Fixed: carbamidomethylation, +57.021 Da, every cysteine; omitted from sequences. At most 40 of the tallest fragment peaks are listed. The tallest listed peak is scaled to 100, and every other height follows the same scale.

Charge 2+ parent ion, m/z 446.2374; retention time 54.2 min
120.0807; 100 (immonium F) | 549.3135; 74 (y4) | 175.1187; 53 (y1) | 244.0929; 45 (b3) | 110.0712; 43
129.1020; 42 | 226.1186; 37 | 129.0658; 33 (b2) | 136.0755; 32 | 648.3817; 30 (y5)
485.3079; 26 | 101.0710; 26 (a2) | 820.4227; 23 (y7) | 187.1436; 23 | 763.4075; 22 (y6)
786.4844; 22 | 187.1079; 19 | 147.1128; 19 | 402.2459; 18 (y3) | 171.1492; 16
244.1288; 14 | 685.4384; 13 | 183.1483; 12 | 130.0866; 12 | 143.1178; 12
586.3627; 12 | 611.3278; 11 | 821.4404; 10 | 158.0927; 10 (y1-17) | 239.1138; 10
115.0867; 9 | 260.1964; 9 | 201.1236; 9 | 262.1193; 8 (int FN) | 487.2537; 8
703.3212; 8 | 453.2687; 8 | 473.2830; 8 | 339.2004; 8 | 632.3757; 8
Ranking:
* AGDVFNIR (0.99)
Modifications: none; Chemical formula: C39H62N12O12; Theoretical neutral mass: 890.4610 Da; Bonds covered: 6 of 7; Source protein: DUF2889 domain-containing protein (Rmet_0468, Q1LR72); Protein positions: 170-177; Neutral mass: 890.460 Da; Specificity: one end was not made by the enzyme; Order not fixed by the main ion series: N6-I7

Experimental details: The sample derives from Cupriavidus metallidurans CH34. The proteins were cleaved with trypsin. Which instrument and fragmentation? Orbitrap Exploris 480 and HCD.